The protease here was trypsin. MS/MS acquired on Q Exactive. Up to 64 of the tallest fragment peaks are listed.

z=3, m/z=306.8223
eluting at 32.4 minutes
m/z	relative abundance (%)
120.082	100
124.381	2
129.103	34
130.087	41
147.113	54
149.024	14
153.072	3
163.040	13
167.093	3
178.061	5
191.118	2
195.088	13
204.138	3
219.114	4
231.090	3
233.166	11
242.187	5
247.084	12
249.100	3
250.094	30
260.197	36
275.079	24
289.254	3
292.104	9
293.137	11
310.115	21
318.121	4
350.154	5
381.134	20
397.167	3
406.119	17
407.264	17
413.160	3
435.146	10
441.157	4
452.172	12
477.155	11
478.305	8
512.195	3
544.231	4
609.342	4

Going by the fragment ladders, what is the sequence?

The precursor ion (m/z 306.8223, charge 3+) has a neutral mass of 917.445 Da.

Start at 19.018 (water plus a proton) and follow the y series from the C-terminus:
y1 147.113: +128.095 = K
y2 260.197: +113.084 = L/I
y3 407.264: +147.067 = F
y4 478.305: +71.041 = A
y5 609.342: +131.037 = M
How far from the last y ion to MH+? 309.11 = residues left unassigned

The b ladder begins at 1.007 (a proton) and is read from the N-terminus:
b ion 310.115: +309.108 = residues left unassigned
b ion 441.157: +131.042 = M
b ion 512.195: +71.038 = A
From: last b ion; to: whole peptide (MH+ - H2O); difference: 388.25 = residues left unassigned

Result: <309.108>MAFLK, incomplete where a mass is shown. Each L may be isoleucine.

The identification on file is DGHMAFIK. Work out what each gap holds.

- DGH: calculated 309.107, observed 309.108
Total: 917.443 Da calculated, 917.445 Da from the precursor.

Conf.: firm, 99%
Peak annotations: {"120.082": "Imm-F", "129.103": "y1-18", "130.087": "y1-17", "147.113": "y1", "167.093": "internal GH-28", "191.118": "internal AF-28", "195.088": "internal GH", "204.138": "y3(2+)", "219.114": "internal AF", "242.187": "y2-18", "260.197": "y2", "292.104": "b3-18", "310.115": "b3", "350.154": "internal MAF", "397.167": "internal GHMA", "407.264": "y3", "413.160": "a4", "441.157": "b4", "478.305": "y4", "512.195": "b5", "609.342": "y5"}